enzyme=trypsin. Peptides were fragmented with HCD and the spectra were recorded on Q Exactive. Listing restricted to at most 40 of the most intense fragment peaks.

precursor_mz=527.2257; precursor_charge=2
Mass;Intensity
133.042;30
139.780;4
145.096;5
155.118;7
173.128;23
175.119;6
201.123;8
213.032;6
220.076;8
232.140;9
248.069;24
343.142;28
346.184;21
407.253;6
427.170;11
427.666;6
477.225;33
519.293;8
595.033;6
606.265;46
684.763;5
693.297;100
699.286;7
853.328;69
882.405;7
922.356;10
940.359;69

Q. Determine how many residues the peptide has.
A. 9 residues long.

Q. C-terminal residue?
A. R = arginine.

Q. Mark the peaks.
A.
175.119  y1 +R
232.140  y2 +G
346.184  y3 +N
477.225  y4 +M
606.265  y5 +E
693.297  y6 +S
853.328  y7 +C[Carbamidomethyl]
427.170  y7^2+
940.359  y8 +S
201.123  b2 +LS
922.356  y8-H2O
343.142  b3-H2O
173.128  a2
220.076  int SC[Carbamidomethyl]-CO
248.069  int SC[Carbamidomethyl]
133.042  Imm-C(cam)

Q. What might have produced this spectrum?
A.
1. LSC[Carbamidomethyl]SEMNGR: 99%

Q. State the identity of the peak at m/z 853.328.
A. The ion y7 accounts for m/z 853.328: the last 7 residues (CSEMNGR), charge 1+.